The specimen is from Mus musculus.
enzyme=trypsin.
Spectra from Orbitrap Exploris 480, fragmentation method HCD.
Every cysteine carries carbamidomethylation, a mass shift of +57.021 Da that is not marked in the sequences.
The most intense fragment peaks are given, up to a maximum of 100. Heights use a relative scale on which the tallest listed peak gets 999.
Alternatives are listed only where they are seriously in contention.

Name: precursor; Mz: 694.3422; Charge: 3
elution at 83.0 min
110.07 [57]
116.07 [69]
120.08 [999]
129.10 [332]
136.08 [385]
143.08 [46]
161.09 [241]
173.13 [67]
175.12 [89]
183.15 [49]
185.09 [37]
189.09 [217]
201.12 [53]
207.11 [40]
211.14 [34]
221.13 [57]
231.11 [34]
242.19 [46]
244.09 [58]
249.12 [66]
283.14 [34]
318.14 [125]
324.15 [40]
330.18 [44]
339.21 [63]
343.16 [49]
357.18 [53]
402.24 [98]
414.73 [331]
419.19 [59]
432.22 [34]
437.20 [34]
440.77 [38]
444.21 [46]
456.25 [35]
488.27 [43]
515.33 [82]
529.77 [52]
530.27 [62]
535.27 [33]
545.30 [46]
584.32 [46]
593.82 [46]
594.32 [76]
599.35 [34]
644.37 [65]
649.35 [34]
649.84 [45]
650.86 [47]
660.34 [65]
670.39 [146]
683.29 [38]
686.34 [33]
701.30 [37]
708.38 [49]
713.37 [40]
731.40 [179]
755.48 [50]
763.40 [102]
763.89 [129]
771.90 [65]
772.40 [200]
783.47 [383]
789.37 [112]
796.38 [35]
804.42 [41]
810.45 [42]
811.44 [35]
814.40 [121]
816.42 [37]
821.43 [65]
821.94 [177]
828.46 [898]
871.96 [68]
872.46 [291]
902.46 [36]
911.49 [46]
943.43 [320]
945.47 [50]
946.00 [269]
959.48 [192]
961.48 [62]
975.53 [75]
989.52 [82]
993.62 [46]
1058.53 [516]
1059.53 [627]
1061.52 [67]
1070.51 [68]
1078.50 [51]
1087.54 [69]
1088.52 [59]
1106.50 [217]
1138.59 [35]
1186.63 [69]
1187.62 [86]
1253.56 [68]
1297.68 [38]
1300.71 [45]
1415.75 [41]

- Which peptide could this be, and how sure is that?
  1) WHFETLEYFPSELGGLR | 0.99

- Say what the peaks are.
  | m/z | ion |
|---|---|
| 110.07 | imm. H |
| 120.08 | imm. F |
| 136.08 | imm. Y |
| 175.12 | y1 |
| 324.15 | b2 |
| 357.18 | int(ELGG) |
| 402.24 | y4 |
| 414.73 | y8 2+ |
| 488.27 | y9 2+ |
| 515.33 | y5 |
| 644.37 | y6 |
| 683.29 | b5-H2O |
| 701.30 | b5 |
| 731.40 | y7 |
| 796.38 | b6-H2O |
| 810.45 | y8-H2O |
| 811.44 | y8-NH3 |
| 814.40 | b6 |
| 828.46 | y8 |
| 943.43 | b7 |
| 975.53 | y9 |
| 1078.50 | a8 |
| 1106.50 | b8 |
| 1138.59 | y10 |
| 1253.56 | b9 |
Likely co-fragmented peptide: TSFTVQDLKPFTEYVFR/3 at m/z 693.36, with b2 189.09, b4 437.20, y4 584.32, y7 961.48, y8 1058.53, y9 1186.63